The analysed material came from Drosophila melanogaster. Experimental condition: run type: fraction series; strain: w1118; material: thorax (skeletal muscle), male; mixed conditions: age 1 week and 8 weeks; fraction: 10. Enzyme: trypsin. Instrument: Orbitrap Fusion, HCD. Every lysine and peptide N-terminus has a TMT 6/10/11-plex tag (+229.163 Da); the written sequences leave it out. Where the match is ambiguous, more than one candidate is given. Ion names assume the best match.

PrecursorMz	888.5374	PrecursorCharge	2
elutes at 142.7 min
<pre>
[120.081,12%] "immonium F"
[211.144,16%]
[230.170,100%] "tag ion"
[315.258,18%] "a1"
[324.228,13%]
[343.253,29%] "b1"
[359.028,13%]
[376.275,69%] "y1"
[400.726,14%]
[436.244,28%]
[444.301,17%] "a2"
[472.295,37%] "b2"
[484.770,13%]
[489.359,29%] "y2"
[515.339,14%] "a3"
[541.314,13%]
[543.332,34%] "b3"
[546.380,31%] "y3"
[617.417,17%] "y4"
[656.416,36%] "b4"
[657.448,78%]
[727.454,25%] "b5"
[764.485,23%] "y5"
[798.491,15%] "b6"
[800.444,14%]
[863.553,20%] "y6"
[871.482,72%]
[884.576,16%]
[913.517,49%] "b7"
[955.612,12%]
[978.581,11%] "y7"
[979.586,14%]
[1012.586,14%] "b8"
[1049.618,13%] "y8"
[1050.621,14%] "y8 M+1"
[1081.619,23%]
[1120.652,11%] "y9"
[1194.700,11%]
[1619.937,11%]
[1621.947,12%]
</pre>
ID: LEALAADVFAGLK 99%
Chemical formula: C77[13C]8H140N16[15N]2O22 | Calculated monoisotopic mass: 1775.0599 Da | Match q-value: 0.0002 | Order not fixed by the main ion series: none